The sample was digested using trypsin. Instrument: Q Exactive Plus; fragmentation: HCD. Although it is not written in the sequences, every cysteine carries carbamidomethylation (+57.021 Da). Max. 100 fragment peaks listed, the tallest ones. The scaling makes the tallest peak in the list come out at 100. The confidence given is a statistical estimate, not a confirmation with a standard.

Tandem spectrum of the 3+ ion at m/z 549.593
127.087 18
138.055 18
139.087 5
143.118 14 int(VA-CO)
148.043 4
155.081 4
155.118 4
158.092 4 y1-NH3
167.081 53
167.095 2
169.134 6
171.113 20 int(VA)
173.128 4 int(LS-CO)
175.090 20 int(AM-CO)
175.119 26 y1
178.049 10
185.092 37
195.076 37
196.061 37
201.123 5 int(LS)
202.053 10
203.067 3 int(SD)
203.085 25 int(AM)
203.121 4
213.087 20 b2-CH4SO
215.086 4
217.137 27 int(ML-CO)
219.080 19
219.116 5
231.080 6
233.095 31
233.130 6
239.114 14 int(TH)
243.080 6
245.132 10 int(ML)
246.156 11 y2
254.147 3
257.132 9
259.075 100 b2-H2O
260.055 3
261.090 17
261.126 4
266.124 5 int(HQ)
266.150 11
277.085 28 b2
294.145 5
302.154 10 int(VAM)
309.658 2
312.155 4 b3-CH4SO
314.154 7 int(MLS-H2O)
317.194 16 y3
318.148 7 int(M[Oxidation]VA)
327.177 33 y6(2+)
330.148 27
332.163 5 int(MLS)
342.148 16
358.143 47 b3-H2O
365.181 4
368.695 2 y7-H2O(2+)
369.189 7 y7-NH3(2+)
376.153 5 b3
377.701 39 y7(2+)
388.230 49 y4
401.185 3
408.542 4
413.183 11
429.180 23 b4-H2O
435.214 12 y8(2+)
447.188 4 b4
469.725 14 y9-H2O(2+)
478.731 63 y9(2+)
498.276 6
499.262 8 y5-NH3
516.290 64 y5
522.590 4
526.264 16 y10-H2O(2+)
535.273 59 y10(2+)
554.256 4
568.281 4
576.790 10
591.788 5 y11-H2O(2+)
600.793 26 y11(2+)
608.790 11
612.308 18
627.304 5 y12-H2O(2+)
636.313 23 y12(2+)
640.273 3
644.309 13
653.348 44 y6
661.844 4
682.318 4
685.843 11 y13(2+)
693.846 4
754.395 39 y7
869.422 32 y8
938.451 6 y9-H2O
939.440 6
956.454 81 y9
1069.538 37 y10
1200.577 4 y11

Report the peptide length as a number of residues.
Its length is 15 residues.

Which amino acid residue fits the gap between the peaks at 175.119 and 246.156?
It works out to 71.037, which fits alanine (A) (residue mass 71.037).

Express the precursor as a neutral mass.
Subtract 1.00728 from the m/z and multiply the result by 3: 1645.757 Da.

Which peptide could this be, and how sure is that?
EM[Oxidation]VAMLSDTHQAAAR
How sure: 99%